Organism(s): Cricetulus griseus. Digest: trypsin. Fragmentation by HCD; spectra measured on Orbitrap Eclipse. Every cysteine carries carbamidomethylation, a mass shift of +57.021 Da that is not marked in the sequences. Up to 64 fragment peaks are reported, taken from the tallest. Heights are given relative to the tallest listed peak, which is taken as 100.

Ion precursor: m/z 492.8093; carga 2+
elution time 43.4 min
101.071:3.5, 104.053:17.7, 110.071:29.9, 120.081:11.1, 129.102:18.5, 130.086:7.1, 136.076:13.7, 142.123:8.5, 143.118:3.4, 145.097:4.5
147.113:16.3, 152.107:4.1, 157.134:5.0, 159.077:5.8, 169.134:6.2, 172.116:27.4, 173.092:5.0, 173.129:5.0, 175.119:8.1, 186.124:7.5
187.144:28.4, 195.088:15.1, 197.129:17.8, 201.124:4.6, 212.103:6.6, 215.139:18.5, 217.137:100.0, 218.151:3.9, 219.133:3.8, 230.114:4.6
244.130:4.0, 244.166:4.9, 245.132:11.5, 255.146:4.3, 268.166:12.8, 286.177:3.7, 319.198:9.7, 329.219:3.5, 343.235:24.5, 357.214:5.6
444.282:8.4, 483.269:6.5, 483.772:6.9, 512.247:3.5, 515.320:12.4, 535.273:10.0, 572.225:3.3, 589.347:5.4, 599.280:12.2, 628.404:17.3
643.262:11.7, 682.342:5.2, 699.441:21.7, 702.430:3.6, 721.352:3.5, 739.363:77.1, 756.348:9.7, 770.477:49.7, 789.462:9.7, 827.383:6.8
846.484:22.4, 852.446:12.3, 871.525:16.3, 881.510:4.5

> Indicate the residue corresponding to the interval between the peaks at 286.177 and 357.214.
Delta = 71.037; match: alanine (A) (residue mass 71.037).

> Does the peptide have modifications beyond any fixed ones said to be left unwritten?
None to report.

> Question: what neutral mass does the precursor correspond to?
The m/z less the proton mass (1.00728), all multiplied by 2, is 983.604 Da.

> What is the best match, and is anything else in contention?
{"LTAALATPVK": 0.99}

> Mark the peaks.
129.102 -> y1-H2O; 130.086 -> y1-NH3; 147.113 -> y1; 187.144 -> a2; 197.129 -> b2-H2O; 215.139 -> b2; 244.130 -> internal TAA; 268.166 -> b3-H2O; 286.177 -> b3; 329.219 -> a4; 343.235 -> y3; 357.214 -> b4; 444.282 -> y4; 515.320 -> y5; 628.404 -> y6; 699.441 -> y7; 770.477 -> y8; 871.525 -> y9
Apparently also in the isolation window: MIGFSETAK (2+, m/z 492.25): 218.151 -> y2; 245.132 -> b2; 319.198 -> y3; 535.273 -> y5; 682.342 -> y6; 739.363 -> y7; 852.446 -> y8